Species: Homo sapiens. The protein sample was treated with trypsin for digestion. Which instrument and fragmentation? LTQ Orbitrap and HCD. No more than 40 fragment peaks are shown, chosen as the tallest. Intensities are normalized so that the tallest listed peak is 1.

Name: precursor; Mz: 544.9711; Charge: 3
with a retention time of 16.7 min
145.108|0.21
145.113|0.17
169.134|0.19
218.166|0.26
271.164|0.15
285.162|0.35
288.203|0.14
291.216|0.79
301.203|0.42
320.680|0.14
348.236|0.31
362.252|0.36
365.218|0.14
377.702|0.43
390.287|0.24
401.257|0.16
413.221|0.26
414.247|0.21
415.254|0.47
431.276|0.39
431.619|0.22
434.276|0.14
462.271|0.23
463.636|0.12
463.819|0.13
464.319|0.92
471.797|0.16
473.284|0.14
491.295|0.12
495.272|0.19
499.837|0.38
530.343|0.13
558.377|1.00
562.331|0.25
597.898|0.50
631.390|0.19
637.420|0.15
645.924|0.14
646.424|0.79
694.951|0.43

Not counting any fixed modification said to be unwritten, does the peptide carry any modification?
Yes. The peptide carries the following: an iTRAQ 4-plex tag on the N-terminus, oxidation on M11 and an iTRAQ 4-plex tag on K13.

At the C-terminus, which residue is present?
K = lysine.

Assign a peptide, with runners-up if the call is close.
(itraq4)-SVTHANALTVM(ox)GK(itraq4), 0.99

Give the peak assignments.
145.108 (intact tag); 285.162 (b4^2+); 291.216 (y1); 320.680 (b5^2+); 348.236 (y2); 377.702 (b6^2+); 413.221 (b7^2+); 414.247 (b3-H2O); 431.276 (y3-CH4SO); 495.272 (y3); 530.343 (y4-CH4SO); 631.390 (y5-CH4SO)

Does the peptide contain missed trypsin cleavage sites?
The peptide contains none.